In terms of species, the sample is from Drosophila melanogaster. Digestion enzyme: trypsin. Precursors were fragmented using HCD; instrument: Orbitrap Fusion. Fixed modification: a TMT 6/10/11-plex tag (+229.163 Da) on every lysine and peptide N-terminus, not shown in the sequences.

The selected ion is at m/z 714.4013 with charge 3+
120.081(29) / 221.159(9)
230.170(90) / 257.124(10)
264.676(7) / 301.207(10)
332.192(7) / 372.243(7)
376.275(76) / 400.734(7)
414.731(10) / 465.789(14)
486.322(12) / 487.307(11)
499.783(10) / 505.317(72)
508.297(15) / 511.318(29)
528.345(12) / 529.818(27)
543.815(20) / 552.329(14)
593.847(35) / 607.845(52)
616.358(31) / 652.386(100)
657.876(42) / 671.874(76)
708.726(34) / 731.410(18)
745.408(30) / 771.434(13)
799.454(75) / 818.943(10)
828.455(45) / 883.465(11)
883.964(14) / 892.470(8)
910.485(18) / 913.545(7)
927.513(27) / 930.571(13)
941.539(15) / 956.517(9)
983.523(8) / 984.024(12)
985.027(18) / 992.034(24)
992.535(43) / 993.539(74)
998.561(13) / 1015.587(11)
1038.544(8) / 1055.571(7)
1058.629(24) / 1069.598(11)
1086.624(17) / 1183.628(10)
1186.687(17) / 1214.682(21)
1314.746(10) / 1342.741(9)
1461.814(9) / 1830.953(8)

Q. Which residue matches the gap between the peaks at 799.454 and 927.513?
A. Gap: 128.059 | Match: glutamine (Q) | Residue mass: 128.059

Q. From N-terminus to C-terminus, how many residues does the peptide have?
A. The peptide has 15 residues.

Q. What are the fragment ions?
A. 376.275 y1+ +K, 505.317 y2+ +E, 652.386 y3+ +F, 799.454 y4+ +F, 927.513 y5+ +Q, 1055.571 y6+ +Q, 1183.628 y8+ +GA, 301.207 b1+ +A, 372.243 b2+ +A, 528.345 b3+ +R, 264.676 b3++, 1015.587 b8+, 508.297 b8++, 1086.624 b9+ +A, 543.815 b9++, 1214.682 b10+ +Q, 607.845 b10++, 1342.741 b11+ +Q, 671.874 b11++, 745.408 b12++ +F, 818.943 b13++ +F, 883.465 b14++ +E, 487.307 y2-H2O+, 910.485 y5-NH3+, 1038.544 y6-NH3+, 511.318 b3-NH3+, 771.434 b5-NH3+, 828.455 b6-NH3+, 414.731 b6-NH3++, 941.539 b7-NH3+, 998.561 b8-NH3+, 499.783 b8-NH3++, 1069.598 b9-NH3+, 1058.629 a9+, 1186.687 a10+, 1314.746 a11+, 708.726 prec-NH3+++, 257.124 int(QQ), 120.081 F immonium, 230.170 whole tag, 883.964 b14++ isotope

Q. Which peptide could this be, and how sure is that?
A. AARPYGIGAQQFFEK (confident)

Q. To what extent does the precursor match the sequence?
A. -0.7 ppm, based on a calculated m/z of 714.4018.